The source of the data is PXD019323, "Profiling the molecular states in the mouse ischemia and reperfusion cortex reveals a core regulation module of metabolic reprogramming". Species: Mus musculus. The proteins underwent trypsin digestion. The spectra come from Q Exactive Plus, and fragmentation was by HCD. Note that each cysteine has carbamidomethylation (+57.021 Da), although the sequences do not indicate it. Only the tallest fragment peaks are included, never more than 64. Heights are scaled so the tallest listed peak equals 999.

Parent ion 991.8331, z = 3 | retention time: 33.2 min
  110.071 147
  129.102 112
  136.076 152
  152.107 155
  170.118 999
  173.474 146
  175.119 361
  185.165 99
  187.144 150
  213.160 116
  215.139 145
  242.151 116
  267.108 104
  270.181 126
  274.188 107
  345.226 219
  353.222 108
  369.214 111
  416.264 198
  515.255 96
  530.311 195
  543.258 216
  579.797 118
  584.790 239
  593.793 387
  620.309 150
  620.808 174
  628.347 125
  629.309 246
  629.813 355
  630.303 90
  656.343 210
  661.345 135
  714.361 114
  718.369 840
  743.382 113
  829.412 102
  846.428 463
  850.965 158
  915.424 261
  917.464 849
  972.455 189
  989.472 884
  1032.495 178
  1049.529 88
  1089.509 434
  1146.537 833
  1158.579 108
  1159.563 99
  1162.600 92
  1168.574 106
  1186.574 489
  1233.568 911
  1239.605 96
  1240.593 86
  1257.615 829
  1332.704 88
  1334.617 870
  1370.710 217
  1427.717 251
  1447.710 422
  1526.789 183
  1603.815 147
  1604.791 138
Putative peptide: YLEHLSGDGK[hydroxyisobutyryl]AIGVLTSGGDAQGMNAAVR
Est. probability: 0.90
Modified residues: hydroxyisobutyrylation on K10; Calculated monoisotopic mass: 2972.4662 Da; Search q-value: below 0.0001; Stretches of unproven order: Y1-H4, G7-D8
Labelled peaks:
  175.119 y1
  274.188 y2
  345.226 y3
  416.264 y4
  530.311 y5
  661.345 y6
  718.369 y7
  846.428 y8
  917.464 y9
  1032.495 y10
  1089.509 y11
  1146.537 y12
  1233.568 y13
  1334.617 y14
  1447.710 y15
  1159.563 y24^2
  543.258 b4
  656.343 b5
  743.382 b6
  915.424 b8
  972.455 b9
  1186.574 b10
  593.793 b10^2
  1257.615 b11
  629.309 b11^2
  1370.710 b12
  1427.717 b13
  714.361 b13^2
  1526.789 b14
  829.412 y8-17
  1168.574 b10-18
  584.790 b10-18^2
  1239.605 b11-18
  1240.593 b11-17
  620.309 b11-18^2
  620.808 b11-17^2
  628.347 a5
  1158.579 a10
  185.165 int. VL-28
  187.144 int. LT-28
  213.160 int. VL
  215.139 int. LT
  242.151 int. AIG
  267.108 int. EH
  270.181 int. IGV
  110.071 immonium H
  136.076 immonium Y
  629.813 b11^2 13C